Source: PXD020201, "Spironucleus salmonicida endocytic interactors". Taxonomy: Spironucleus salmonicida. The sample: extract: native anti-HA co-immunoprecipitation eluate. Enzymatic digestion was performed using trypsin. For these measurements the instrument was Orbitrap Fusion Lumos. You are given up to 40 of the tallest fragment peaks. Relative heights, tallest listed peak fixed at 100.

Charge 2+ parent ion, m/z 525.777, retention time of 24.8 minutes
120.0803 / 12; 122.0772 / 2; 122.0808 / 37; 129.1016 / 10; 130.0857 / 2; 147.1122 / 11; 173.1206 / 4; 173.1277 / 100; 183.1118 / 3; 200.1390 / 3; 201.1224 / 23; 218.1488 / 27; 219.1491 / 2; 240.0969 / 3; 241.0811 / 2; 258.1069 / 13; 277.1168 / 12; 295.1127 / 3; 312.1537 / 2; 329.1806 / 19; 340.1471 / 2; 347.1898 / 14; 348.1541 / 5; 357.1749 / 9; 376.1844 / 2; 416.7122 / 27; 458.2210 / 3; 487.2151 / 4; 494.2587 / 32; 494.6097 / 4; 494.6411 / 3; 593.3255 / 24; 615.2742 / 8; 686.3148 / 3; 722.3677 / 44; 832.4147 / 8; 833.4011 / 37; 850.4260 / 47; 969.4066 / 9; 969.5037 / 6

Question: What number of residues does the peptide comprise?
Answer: 9 residues in total.

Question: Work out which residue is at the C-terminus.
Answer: That is lysine (K).

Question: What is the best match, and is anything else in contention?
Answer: SLQEVFEAK (prob. 99%)

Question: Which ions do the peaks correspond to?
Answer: 173.13 a2; 850.43 y7; 722.37 y6; 833.40 b7; 494.26 y4; 416.71 y7-18^2; 218.15 y2; 593.33 y5; 201.12 b2; 329.18 b3; 347.19 y3; 258.11 internal QE; 277.12 internal FE; 120.08 imm. F; 147.11 y1; 129.10 y1-18; 357.17 internal QEV; 832.41 y7-18; 348.15 internal FEA; 200.14 y2-18; 458.22 b4; 240.10 internal QE-18; 183.11 b2-18; 312.15 b3-17; 376.18 internal EVF; 130.09 y1-17

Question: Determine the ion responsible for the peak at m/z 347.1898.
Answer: m/z 347.1898 is assigned as y3, that is, the last 3 residues (EAK), charge 1+.

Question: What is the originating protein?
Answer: Uncharacterized protein (SS50377_18377, V6LC37), residues 76 to 84.

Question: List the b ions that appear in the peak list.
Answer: b2, b3, b4 and b7.

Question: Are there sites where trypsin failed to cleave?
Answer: No site was missed.